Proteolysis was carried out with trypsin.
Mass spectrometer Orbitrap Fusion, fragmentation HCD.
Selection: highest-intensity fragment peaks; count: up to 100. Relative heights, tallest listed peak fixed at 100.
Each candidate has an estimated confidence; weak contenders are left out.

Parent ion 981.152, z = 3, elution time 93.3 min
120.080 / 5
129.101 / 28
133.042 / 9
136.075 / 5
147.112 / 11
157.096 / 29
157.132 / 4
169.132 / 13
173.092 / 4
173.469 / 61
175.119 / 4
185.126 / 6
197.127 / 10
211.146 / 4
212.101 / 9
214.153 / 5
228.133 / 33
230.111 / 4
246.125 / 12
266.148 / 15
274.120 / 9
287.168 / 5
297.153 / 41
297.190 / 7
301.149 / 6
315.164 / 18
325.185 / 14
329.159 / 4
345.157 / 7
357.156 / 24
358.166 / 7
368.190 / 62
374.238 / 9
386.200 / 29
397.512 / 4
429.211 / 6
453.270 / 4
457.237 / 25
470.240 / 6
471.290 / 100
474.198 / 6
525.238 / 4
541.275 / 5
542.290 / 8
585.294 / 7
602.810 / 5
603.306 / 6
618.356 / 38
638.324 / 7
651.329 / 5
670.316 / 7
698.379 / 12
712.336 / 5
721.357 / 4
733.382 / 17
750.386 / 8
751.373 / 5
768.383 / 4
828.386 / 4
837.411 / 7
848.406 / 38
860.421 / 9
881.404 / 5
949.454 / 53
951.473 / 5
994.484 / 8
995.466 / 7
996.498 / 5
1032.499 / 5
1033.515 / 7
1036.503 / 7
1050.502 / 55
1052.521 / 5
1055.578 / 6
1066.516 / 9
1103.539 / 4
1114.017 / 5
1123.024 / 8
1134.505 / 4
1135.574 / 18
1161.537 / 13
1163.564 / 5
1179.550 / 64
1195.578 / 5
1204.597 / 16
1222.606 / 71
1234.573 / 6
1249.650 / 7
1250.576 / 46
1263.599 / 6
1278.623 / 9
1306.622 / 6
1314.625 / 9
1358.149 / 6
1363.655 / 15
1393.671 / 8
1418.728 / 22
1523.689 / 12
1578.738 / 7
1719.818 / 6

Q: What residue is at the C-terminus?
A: Lysine, K.

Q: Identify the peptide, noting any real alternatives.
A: [Carbamyl]-LASAAQLNSHVSPVC[Carbamidomethyl]LAETTDDFPGGLK
Est. probability: 90%

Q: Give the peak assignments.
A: 147.11 y1, 374.24 y4, 471.29 y5, 618.36 y6, 733.38 y7, 848.41 y8, 949.45 y9, 1050.50 y10, 1179.55 y11, 1250.58 y12, 1363.66 y13, 1523.69 y14, 1719.82 y16, 1278.62 y24^2, 157.10 b1, 228.13 b2, 315.16 b3, 386.20 b4, 457.24 b5, 585.29 b6, 698.38 b7, 1036.50 b10, 1135.57 b11, 1222.61 b12, 1418.73 b14, 1032.50 y10-H2O, 1161.54 y11-H2O, 1114.02 y21-NH3^2, 1234.57 y23-NH3^2, 297.15 b3-H2O, 368.19 b4-H2O, 1204.60 b12-H2O, 651.33 b13-H2O^2, 837.41 b16-H2O^2, 129.10 a1, 287.17 a3, 157.13 internal-LA-CO, 169.13 internal-PV-CO, 185.13 internal-LA, 197.13 internal-PV, 212.10 internal-PGG, 230.11 internal-ASA, 246.13 internal-C[Carbamidomethyl]L-CO, 274.12 internal-C[Carbamidomethyl]L, 301.15 internal-ASAA, 325.19 internal-PGGL, 345.16 internal-C[Carbamidomethyl]LA, 357.16 internal-PVC[Carbamidomethyl], 470.24 internal-PVC[Carbamidomethyl]L, 474.20 internal-C[Carbamidomethyl]LAE, 541.28 internal-PVC[Carbamidomethyl]LA, 670.32 internal-PVC[Carbamidomethyl]LAE, 120.08 imm(F), 133.04 imm(C(cam))